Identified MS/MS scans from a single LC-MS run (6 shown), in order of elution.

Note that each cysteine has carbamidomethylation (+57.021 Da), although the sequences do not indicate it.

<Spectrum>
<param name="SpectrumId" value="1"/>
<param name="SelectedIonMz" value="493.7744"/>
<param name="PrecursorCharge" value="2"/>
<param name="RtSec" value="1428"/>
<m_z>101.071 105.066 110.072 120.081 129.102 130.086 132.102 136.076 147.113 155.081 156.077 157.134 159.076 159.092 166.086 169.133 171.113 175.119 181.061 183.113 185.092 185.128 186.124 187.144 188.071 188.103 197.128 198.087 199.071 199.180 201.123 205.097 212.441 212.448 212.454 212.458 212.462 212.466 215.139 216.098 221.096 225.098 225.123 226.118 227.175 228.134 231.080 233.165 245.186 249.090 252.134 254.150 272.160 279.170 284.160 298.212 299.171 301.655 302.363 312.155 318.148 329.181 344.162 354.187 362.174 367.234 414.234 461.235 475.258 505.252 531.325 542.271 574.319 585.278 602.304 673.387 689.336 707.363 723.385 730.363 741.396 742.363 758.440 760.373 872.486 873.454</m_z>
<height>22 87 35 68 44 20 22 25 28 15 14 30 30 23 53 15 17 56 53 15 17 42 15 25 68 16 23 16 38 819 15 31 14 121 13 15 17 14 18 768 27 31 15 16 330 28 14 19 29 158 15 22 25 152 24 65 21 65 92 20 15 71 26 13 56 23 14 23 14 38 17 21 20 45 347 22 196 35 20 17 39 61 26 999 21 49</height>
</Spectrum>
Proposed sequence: LIASPGSWR
Assignment confidence: 99%
Precursor error: -0.3 ppm
Share of listed intensity explained: 53%
Backbone bonds with an ion: 6 of 8
Marked peaks: 175.119 is y1; 505.252 is y4; 602.304 is y5; 301.655 is y5^2+; 689.336 is y6; 760.373 is y7; 873.454 is y8; 227.175 is b2; 298.212 is b3; 585.278 is y5-NH3; 742.363 is y7-H2O; 367.234 is b4-H2O; 199.180 is a2; 155.081 is int PG; 157.134 is int IA-CO; 159.076 is int AS; 185.092 is int SP; 185.128 is int IA; 254.150 is int IAS-H2O; 272.160 is int IAS; 159.092 is immonium W

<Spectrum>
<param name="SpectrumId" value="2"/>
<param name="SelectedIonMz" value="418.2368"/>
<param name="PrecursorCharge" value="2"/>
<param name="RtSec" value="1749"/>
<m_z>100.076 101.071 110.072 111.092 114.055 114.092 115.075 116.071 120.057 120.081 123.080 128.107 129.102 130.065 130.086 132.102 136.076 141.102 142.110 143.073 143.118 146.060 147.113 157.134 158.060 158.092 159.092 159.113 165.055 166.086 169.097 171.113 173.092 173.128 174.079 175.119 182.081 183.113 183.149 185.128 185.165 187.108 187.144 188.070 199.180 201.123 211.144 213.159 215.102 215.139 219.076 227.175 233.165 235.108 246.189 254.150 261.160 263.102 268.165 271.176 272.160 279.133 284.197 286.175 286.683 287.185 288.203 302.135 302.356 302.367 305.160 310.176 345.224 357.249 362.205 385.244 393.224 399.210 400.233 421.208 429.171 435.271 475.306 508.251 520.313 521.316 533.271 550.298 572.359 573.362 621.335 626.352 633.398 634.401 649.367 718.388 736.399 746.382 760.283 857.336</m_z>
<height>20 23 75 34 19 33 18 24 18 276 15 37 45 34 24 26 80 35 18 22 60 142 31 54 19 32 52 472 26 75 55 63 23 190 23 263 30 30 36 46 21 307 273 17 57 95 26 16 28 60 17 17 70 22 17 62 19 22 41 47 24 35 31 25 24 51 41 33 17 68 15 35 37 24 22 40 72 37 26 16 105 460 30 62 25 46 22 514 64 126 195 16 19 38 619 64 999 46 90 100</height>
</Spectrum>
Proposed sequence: VSVDFLR
Assignment confidence: 99%
Precursor error: -1.1 ppm
Share of listed intensity explained: 54%
Backbone bonds with an ion: 6 of 6
Marked peaks: 175.119 is y1; 288.203 is y2; 435.271 is y3; 550.298 is y4; 649.367 is y5; 736.399 is y6; 187.108 is b2; 286.175 is b3; 158.092 is y1-NH3; 271.176 is y2-NH3; 533.271 is y4-NH3; 718.388 is y6-H2O; 169.097 is b2-H2O; 268.165 is b3-H2O; 159.113 is a2; 215.102 is int VD; 233.165 is int FL-CO; 235.108 is int DF-CO; 261.160 is int FL; 263.102 is int DF; 302.135 is int SVD; 120.081 is immonium F

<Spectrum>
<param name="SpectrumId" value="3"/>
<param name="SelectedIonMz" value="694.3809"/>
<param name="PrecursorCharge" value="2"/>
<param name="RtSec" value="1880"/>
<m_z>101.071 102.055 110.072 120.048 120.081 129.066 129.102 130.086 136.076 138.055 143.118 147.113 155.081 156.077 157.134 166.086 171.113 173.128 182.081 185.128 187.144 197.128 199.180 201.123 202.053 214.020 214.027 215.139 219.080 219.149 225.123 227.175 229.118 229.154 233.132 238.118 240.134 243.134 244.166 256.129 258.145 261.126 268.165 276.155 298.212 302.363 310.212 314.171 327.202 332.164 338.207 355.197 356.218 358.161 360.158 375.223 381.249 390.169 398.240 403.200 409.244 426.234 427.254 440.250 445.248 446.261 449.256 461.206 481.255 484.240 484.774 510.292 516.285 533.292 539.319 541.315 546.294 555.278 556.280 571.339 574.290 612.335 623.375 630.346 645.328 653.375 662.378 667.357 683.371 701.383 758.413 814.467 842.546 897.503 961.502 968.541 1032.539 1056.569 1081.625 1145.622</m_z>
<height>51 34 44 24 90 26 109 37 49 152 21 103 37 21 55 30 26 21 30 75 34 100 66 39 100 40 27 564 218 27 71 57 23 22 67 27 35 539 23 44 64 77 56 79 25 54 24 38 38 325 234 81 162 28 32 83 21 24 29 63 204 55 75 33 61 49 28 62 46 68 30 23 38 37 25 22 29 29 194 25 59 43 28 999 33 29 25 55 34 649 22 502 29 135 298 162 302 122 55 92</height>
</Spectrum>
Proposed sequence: EILAM(ox)LAPSAVEK
Assignment confidence: 99%
Precursor error: +3.2 ppm
Share of listed intensity explained: 80%
Backbone bonds with an ion: 11 of 12
Marked peaks: 147.113 is y1; 276.155 is y2; 375.223 is y3; 446.261 is y4; 533.292 is y5; 630.346 is y6; 701.383 is y7; 814.467 is y8; 961.502 is y9; 481.255 is y9^2+; 1032.539 is y10; 1145.622 is y11; 243.134 is b2; 356.218 is b3; 427.254 is b4; 574.290 is b5; 758.413 is b7; 129.102 is y1-H2O; 130.086 is y1-NH3; 258.145 is y2-H2O; 612.335 is y6-H2O; 683.371 is y7-H2O; 897.503 is y9-CH4SO; 449.256 is y9-CH4SO^2+; 968.541 is y10-CH4SO; 1081.625 is y11-CH4SO; 225.123 is b2-H2O; 338.207 is b3-H2O; 409.244 is b4-H2O; 510.292 is b5-CH4SO; 556.280 is b5-H2O; 623.375 is b6-CH4SO; 102.055 is a1; 215.139 is a2; 546.294 is a5; 662.378 is p-CH4SO^2+; 143.118 is int AV-CO; 157.134 is int LA-CO; 171.113 is int AV; 185.128 is int LA; 199.180 is int IL-CO; 201.123 is int VE-CO; 219.080 is int AM(ox); 227.175 is int IL; 229.118 is int VE; 233.132 is int M(ox)L-CO; 238.118 is int APS-H2O; 256.129 is int APS; 261.126 is int M(ox)L; 298.212 is int ILA; 332.164 is int LAM(ox); 355.197 is int PSAV; 403.200 is int AM(ox)LA; 445.248 is int ILAM(ox); 484.240 is int PSAVE

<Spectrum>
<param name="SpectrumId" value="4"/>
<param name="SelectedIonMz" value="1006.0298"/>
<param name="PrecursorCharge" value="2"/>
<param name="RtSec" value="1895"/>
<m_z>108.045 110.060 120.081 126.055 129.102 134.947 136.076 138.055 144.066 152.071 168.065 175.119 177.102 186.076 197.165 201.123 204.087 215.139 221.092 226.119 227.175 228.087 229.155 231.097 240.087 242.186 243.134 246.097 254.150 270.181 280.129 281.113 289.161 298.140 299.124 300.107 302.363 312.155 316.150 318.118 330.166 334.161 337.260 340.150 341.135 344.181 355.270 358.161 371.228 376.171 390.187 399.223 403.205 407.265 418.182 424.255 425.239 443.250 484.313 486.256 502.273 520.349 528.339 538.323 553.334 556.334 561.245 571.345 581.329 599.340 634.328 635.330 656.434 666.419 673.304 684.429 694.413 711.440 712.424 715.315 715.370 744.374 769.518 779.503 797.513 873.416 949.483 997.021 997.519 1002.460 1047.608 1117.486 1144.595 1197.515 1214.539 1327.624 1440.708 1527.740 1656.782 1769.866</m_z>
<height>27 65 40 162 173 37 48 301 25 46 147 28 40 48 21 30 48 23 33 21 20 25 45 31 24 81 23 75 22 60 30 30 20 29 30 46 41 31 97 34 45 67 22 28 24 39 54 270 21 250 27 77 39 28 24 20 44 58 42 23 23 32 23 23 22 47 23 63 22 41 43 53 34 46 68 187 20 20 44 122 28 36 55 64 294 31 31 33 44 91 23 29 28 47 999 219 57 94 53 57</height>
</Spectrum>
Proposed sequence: IKLESLLPDEENQVNNR
Assignment confidence: 99%
Precursor error: +3.4 ppm
Share of listed intensity explained: 47%
Backbone bonds with an ion: 15 of 16
Marked peaks: 175.119 is y1; 289.161 is y2; 403.205 is y3; 502.273 is y4; 744.374 is y6; 873.416 is y7; 1002.460 is y8; 1117.486 is y9; 1214.539 is y10; 1327.624 is y11; 1440.708 is y12; 1527.740 is y13; 1656.782 is y14; 1769.866 is y15; 949.483 is y16^2+; 242.186 is b2; 355.270 is b3; 484.313 is b4; 571.345 is b5; 684.429 is b6; 797.513 is b7; 1197.515 is y10-NH3; 337.260 is b3-H2O; 553.334 is b5-H2O; 666.419 is b6-H2O; 779.503 is b7-H2O; 656.434 is a6; 769.518 is a7; 997.021 is p-H2O^2+; 997.519 is p-NH3^2+; 201.123 is int SL; 215.139 is int LE-CO; 227.175 is int LL; 243.134 is int LE; 312.155 is int LES-H2O; 330.166 is int LES; 371.228 is int KLE; 443.250 is int LESL

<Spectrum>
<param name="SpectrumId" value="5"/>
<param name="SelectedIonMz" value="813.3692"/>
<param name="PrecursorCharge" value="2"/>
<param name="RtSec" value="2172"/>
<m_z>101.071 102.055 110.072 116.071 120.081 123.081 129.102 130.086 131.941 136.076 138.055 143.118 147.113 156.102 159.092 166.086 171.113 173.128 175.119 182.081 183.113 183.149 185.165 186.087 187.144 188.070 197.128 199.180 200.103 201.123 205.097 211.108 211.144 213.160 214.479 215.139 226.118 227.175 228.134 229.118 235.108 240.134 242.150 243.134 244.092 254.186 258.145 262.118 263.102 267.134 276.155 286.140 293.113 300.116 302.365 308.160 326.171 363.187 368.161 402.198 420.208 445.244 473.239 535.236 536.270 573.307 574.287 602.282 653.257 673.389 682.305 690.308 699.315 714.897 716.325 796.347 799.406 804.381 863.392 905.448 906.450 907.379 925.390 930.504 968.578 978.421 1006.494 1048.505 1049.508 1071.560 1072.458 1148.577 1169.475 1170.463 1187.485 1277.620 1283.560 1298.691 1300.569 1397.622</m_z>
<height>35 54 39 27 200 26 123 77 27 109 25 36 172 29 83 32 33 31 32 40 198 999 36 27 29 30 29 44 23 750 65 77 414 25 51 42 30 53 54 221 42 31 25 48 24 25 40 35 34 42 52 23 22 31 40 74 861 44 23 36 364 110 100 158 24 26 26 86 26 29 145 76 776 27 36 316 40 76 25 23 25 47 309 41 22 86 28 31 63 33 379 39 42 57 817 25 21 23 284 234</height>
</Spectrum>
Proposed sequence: EVPLDFENFDGSEK
Assignment confidence: 99%
Precursor error: -1.1 ppm
Share of listed intensity explained: 78%
Backbone bonds with an ion: 12 of 13
Marked peaks: 147.113 is y1; 276.155 is y2; 363.187 is y3; 420.208 is y4; 535.236 is y5; 682.305 is y6; 796.347 is y7; 925.390 is y8; 1072.458 is y9; 1187.485 is y10; 1300.569 is y11; 1397.622 is y12; 699.315 is y12^2+; 229.118 is b2; 326.171 is b3; 129.102 is y1-H2O; 130.086 is y1-NH3; 258.145 is y2-H2O; 402.198 is y4-H2O; 907.379 is y8-H2O; 1169.475 is y10-H2O; 1170.463 is y10-NH3; 690.308 is y12-H2O^2+; 211.108 is b2-H2O; 308.160 is b3-H2O; 536.270 is b5-H2O; 102.055 is a1; 201.123 is a2; 183.149 is int PL-CO; 197.128 is int VP; 211.144 is int PL; 235.108 is int DF-CO; 244.092 is int EN; 262.118 is int NF; 263.102 is int DF; 473.239 is int PLDF; 602.282 is int PLDFE; 716.325 is int PLDFEN; 120.081 is immonium F

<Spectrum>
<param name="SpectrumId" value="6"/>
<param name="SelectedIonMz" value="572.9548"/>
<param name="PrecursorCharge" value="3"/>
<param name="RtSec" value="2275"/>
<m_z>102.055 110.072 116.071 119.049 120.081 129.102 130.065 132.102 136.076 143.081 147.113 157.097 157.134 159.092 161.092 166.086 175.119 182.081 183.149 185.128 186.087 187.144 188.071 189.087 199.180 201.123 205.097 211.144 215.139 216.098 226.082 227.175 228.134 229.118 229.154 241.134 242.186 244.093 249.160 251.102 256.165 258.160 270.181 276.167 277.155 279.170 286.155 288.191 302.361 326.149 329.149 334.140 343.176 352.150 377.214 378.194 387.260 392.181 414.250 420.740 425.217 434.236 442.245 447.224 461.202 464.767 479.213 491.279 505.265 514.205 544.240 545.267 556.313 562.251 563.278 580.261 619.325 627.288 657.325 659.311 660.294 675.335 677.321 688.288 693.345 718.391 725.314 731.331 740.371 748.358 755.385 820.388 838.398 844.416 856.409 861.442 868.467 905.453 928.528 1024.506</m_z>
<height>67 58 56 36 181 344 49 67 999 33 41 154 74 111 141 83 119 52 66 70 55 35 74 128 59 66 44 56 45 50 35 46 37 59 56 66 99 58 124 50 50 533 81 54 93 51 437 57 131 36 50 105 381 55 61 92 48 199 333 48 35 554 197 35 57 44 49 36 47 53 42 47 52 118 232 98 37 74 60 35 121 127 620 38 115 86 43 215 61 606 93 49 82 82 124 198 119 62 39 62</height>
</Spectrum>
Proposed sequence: TSYLDLYLANEGTTR
Assignment confidence: 99%
Precursor error: +3.5 ppm
Share of listed intensity explained: 53%
Backbone bonds with an ion: 12 of 14
Marked peaks: 175.119 is y1; 276.167 is y2; 377.214 is y3; 434.236 is y4; 563.278 is y5; 677.321 is y6; 748.358 is y7; 861.442 is y8; 1024.506 is y9; 189.087 is b2; 352.150 is b3; 580.261 is b5; 693.345 is b6; 856.409 is b7; 545.267 is y5-H2O; 659.311 is y6-H2O; 660.294 is y6-NH3; 731.331 is y7-NH3; 844.416 is y8-NH3; 334.140 is b3-H2O; 447.224 is b4-H2O; 562.251 is b5-H2O; 675.335 is b6-H2O; 838.398 is b7-H2O; 161.092 is a2; 157.134 is int LA-CO; 185.128 is int LA; 186.087 is int AN; 201.123 is int LD-CO; 216.098 is int NE-CO; 226.082 is int NE-H2O; 229.118 is int LD; 244.093 is int NE; 249.160 is int YL-CO; 251.102 is int SY; 277.155 is int YL; 392.181 is int YLD; 479.213 is int SYLD; 505.265 is int YLDL; 102.055 is immonium E; 136.076 is immonium Y

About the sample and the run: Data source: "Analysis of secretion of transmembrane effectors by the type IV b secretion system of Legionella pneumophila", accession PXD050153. The sample was obtained from Legionella pneumophila. Protein cleavage by trypsin. Data were collected with HCD fragmentation on Q Exactive.